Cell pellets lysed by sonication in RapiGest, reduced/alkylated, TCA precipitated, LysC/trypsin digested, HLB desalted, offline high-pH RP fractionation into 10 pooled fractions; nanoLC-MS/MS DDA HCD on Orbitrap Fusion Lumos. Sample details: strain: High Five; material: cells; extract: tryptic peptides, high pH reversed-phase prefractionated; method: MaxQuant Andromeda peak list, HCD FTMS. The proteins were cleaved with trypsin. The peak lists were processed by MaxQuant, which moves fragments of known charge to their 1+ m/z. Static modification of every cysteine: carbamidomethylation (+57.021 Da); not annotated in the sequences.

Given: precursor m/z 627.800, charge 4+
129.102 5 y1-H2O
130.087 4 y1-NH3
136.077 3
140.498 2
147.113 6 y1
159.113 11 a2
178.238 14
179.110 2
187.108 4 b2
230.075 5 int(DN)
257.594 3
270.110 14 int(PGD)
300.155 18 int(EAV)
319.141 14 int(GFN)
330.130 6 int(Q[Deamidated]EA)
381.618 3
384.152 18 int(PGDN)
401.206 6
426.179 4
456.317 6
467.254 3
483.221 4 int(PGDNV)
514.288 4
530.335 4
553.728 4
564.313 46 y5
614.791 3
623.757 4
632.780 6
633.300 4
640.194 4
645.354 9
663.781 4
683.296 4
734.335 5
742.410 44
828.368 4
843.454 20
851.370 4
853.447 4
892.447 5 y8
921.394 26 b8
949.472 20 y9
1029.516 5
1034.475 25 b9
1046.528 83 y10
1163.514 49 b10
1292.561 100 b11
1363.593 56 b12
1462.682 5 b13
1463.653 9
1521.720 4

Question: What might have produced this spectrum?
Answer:
  SVEMHHEALQ[Deamidated]EAVPGDNVGFNVK, probability 98%

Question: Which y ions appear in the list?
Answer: y1, y5, y8, y9 and y10.

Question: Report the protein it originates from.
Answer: Elongation factor 1-alpha (Q26487, Spodoptera frugiperda), residues 277 to 299 (other genes whose proteins hold it: 4).